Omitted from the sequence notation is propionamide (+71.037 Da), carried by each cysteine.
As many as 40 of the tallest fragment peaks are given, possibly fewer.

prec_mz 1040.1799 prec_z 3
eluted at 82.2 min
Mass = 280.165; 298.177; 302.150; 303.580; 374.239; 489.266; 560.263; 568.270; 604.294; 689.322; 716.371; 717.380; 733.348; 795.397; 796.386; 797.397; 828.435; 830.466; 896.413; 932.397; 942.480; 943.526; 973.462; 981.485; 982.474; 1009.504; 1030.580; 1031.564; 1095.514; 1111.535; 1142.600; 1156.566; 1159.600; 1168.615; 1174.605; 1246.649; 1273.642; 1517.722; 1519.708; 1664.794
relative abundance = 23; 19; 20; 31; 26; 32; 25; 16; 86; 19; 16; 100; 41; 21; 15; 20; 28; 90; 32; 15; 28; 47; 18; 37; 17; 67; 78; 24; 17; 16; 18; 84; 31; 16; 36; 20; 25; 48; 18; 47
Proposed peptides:
1. DVDKEFYLFPTVFDENESLLLDDNIK (confidence 0.90)
Modifications: none
Elemental formula: C143H212N30O48
Bond coverage: 11 of 25
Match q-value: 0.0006
Protein: ferroxidase (CP, A0A3Q1NJB1)
Residues: 568-593
Protein's organism: Bos taurus
Neutral mass: 3117.518 Da
Interpreted peaks: 280.165 is int. PTV-H2O; 298.177 is int. PTV; 374.239 is y3; 489.266 is y4; 604.294 is y5; 717.380 is y6; 830.466 is y7; 981.485 is y17²⁺; 1030.580 is y9; 1142.600 is y10-NH3; 1159.600 is y10; 1273.642 is y11; 1517.722 is y13; 1664.794 is y14

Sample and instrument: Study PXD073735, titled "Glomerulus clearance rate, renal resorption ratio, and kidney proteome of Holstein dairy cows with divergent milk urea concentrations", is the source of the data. Sample organism: Bos taurus. Sample details: strain: German Holstein; material: kidney cortex and medulla; medium: total mixed ration, 15% crude protein. Protein digestion was performed with trypsin. Data were collected on Q Exactive HF.